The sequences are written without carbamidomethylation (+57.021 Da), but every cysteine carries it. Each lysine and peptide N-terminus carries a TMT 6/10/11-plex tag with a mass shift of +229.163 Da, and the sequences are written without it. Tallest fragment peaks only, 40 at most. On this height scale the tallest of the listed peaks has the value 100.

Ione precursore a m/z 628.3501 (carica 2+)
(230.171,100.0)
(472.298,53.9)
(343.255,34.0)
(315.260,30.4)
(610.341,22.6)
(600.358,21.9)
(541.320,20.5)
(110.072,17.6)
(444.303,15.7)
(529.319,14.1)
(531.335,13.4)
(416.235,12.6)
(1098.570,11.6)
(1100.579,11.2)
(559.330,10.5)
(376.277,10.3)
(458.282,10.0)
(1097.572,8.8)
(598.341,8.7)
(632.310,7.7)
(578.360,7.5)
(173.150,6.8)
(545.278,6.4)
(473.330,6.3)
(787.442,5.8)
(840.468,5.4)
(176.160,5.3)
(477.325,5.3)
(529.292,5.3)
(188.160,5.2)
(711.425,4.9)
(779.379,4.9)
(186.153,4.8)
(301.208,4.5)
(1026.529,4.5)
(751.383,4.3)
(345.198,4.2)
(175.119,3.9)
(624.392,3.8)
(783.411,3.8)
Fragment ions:
m/z 376.277: y1 +K
m/z 477.325: y2 +T
m/z 624.392: y3 +F
m/z 711.425: y4 +S
m/z 840.468: y5 +E
m/z 301.208: b1 +A
m/z 416.235: b2 +D
m/z 545.278: b3 +E
m/z 632.310: b4 +S
m/z 779.379: b5 +F
m/z 751.383: a5
m/z 230.171: tag ion
Leading candidate: ADESFTK
Estimated probability: 90%
PTMs: only the fixed ones | Formula: C50[13C]8H92N10[15N]2O18 | Theoretical neutral mass: 1254.6862 Da | Backbone bonds with an ion: 6 of 6 | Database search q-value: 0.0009 | Protein match: Mitochondrial import receptor subunit TOM70 (TOM70, P07213) | Residues: 301-307 | Species: Saccharomyces cerevisiae

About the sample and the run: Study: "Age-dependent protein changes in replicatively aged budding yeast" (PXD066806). Organism(s): Saccharomyces cerevisiae. Cleaved with trypsin. For these measurements the instrument was Q Exactive.